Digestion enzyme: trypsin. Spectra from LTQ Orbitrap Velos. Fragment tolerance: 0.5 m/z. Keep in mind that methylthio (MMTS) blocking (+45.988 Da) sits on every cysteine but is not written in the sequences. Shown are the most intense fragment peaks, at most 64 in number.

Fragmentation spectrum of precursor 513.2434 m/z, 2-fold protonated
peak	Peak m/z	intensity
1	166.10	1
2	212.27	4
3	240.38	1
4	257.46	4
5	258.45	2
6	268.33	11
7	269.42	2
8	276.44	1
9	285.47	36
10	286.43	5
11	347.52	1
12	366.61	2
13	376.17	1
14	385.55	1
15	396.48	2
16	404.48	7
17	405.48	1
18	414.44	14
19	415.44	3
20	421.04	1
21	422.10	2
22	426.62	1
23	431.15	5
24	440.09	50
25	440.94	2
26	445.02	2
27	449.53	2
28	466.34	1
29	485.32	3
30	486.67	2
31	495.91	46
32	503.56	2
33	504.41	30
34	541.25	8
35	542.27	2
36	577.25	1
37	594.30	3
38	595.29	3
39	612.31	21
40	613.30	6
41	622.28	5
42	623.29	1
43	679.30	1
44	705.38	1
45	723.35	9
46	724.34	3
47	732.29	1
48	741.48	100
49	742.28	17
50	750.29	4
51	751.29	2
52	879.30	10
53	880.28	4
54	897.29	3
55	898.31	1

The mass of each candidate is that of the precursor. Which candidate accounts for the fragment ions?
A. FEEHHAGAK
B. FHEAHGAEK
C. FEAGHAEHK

B, FHEAHGAEK. Matched b and y ion counts: 5 for A, 15 for B and 6 for C.

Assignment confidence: confident
Peak labels: y5 at 541.25; y6 at 612.31; y7 at 741.48; y8^2+ at 440.09; b2 at 285.47; b3 at 414.44; b4 at 485.32; b5 at 622.28; b7 at 750.29; b8 at 879.30; y7-18 at 723.35; precursor-18^2+ at 504.41; b3 13C at 415.44; y5 13C at 542.27; y6 13C at 613.30; b5 13C at 623.29; y7 13C at 742.28; b7 13C at 751.29; b8 13C at 880.28